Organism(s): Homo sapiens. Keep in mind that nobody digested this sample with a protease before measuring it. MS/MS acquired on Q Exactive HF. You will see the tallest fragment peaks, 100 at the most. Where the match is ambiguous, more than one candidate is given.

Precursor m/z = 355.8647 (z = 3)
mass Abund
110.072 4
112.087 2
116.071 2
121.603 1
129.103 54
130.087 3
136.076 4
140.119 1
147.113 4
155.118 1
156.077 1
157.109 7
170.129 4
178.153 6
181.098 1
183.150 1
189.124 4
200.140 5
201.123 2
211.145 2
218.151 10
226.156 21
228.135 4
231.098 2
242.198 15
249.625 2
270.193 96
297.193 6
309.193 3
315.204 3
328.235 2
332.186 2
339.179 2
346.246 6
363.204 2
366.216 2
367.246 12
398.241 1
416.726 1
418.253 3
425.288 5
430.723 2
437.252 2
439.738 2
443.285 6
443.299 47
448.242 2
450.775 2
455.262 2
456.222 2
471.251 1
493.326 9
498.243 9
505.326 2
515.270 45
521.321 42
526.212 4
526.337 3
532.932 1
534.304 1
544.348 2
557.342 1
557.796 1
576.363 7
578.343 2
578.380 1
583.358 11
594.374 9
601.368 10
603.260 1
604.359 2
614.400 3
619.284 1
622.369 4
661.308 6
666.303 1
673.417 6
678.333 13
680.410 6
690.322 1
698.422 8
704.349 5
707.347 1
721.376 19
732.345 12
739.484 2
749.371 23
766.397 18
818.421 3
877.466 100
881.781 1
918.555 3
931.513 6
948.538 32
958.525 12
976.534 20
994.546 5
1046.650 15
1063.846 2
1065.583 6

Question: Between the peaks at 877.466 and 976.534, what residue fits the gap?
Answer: Taking the difference yields 99.068, in agreement with valine (V), residue mass 99.068.

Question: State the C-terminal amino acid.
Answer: A, that is, alanine.

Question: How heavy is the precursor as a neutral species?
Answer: 1064.572 Da, obtained as 3 × (m/z − 1.00728).

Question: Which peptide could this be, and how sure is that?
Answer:
1. RRSDYAKVA 99%

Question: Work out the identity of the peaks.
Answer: imm. R-NH3 (112.09), imm. Y (136.08), b2^2+ (157.11), y2 (189.12), b4-NH3^2+ (249.63), int YAK (363.20), b7-NH3^2+ (430.72), b4-NH3 (498.24), b4 (515.27), b5-NH3 (661.31), b5 (678.33), a6 (721.38), b6-NH3 (732.35), b6 (749.37), b7 (877.47), a8 (948.54), b8-H2O (958.53), b8 (976.53), prec (1065.58)

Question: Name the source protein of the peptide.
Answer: Gamma-glutamyl hydrolase (GGH, Q92820), residues 103 to 111.

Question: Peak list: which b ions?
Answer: b2, b4, b5, b6, b7 and b8.

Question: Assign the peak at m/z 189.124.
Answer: The m/z 189.124 peak is y2, meaning the last 2 residues (VA), charge 1+.